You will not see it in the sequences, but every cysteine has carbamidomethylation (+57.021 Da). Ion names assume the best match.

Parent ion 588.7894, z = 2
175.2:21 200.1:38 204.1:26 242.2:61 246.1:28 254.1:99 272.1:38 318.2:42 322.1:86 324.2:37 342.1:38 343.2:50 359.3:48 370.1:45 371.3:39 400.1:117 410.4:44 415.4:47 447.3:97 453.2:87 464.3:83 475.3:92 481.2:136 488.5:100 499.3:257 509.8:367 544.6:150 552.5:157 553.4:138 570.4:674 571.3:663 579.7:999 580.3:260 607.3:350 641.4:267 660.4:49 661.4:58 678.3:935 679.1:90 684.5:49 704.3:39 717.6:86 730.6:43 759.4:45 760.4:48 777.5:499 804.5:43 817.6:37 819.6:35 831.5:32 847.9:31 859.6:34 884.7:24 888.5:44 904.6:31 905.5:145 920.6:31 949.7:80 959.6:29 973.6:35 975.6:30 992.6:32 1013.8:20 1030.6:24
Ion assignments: y2 +GK at 204.1; y3 +N at 318.2; y4 +E at 447.3; y5 +C at 607.3; y6 +A at 678.3; y7 +V at 777.5; y8 +Q at 905.5; y8(2+) at 453.2; y9(2+) +L at 509.8; b3 +ASL at 272.1; b4 +Q at 400.1; b5 +V at 499.3; b6 +A at 570.4; b8 +CE at 859.6; b9 +N at 973.6; b10 +G at 1030.6; y6-H2O at 660.4; y6-NH3 at 661.4; y7-H2O at 759.4; y7-NH3 at 760.4; y8-NH3 at 888.5; y10-H2O(2+) at 544.6; b3-H2O at 254.1; b5-H2O at 481.2; b6-H2O at 552.5; a8 at 831.5; precursor-H2O(2+) at 579.7
Hits:
1. ASLQVACENGK, 0.99
Modifications: only the fixed ones | Cleavages seen: 9 of 10 | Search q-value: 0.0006 | Protein match: DNA polymerase beta (rpoD, A0A0H3KFV8) | Position in protein: 114-124 | Measured neutral mass: 1175.564 Da | Residues the ladder does not order: A1-S2

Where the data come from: The sample material stems from Staphylococcus aureus subsp. aureus str. Newman. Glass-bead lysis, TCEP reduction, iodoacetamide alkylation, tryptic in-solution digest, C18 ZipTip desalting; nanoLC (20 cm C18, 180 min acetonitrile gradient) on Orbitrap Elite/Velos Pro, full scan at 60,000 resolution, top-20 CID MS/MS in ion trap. Conditions of this sample: strain: Newman; material: cells; medium: chemically defined medium without methionine; treatment: methionine addition after methionine deprivation; dose: 10 mM methionine. Digest: trypsin. Expect fragment mass errors of up to 0.5 m/z.